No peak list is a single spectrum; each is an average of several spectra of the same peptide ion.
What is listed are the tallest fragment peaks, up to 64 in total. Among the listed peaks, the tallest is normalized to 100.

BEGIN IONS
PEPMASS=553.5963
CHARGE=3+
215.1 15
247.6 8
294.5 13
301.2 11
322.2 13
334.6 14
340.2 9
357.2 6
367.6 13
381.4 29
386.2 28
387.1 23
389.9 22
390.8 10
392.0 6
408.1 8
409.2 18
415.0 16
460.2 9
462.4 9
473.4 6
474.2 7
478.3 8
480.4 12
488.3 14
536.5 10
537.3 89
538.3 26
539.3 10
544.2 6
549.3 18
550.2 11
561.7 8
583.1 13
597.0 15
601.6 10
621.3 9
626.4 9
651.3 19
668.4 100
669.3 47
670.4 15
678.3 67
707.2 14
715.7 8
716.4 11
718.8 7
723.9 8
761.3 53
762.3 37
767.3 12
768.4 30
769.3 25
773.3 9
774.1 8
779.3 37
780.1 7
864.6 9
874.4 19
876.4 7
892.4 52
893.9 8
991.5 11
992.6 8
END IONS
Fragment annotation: 322.2 is y2+, 386.2 is b3+, 409.2 is y3+, 537.3 is y5+, 538.3 is y5+ M+1, 549.3 is b4+, 561.7 is b9++, 651.3 is y6-NH3+, 668.4 is y6+, 678.3 is b5+, 761.3 is b6-H2O+, 779.3 is b6+, 874.4 is b7-H2O+, 892.4 is b7+, 991.5 is b8+, 992.6 is b8+ M+1
Likeliest peptide: Q[Gln->pyro-Glu]HHYETIVMGASFR
Probability correct: 99%
Lower-ranked matches: nothing close
Modified residues: cyclisation to pyroglutamate on Q1 | Elemental formula: C74H107N21O21S | Theoretical neutral mass: 1657.7671 Da | Intensity explained: 47% | Bond coverage: 9 of 13 | Protein match: Transaldolase A (talA, P0A867)

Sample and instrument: Source organism: Escherichia coli. Fragmentation by HCD. Low-resolution MS/MS; allow 0.5 m/z on fragment masses.